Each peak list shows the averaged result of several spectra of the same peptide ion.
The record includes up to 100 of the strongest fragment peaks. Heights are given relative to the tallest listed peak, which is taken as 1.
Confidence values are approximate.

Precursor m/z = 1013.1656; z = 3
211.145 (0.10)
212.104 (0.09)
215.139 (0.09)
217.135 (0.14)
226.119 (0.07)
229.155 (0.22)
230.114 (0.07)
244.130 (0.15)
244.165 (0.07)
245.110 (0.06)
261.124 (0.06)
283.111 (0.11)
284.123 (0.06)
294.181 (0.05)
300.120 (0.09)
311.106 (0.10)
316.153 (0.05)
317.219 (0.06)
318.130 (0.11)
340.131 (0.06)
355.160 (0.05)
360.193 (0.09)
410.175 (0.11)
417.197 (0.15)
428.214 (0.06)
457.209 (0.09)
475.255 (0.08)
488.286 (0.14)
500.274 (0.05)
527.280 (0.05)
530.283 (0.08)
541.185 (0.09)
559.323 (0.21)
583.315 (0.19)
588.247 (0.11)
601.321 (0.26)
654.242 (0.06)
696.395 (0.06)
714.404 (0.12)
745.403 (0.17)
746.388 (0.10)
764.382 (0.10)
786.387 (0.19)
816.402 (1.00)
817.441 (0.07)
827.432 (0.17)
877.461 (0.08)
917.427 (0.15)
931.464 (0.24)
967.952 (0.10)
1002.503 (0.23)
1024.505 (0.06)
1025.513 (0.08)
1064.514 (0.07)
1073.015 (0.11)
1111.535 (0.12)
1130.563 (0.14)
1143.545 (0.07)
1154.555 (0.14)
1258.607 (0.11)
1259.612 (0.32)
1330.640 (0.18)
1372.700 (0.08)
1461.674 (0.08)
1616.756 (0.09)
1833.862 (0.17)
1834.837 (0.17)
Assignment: TSEVIAIYPITPSSTM[Oxidation]AEQADAWAGNGLK
Confidence: tentative, 60%
Close rivals: TSEVIAIYP[Oxidation]ITPSSTMAEQADAWAGNGLK [tentative, 40%]
Too few site-determining ions to place the modification firmly.
Protein match: Probable pyruvate-flavodoxin oxidoreductase (ydbK, P52647); Species: Escherichia coli
Identified fragments, taking the likeliest candidate: b3-H2O = 300.120, internal SEV = 316.153, y3 = 317.219, b3 = 318.130, b4 = 417.197, internal YPIT = 475.255, y5 = 488.286, b5 = 530.283, y6 = 559.323, b6-H2O = 583.315, b6 = 601.321, b7-H2O = 696.395, b7 = 714.404, y7 = 745.403, b8 = 877.461, y9 = 931.464, y10 = 1002.503, y11 = 1130.563, y12 = 1259.612, y13 = 1330.640

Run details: Species: Escherichia coli. Fragmentation method: HCD.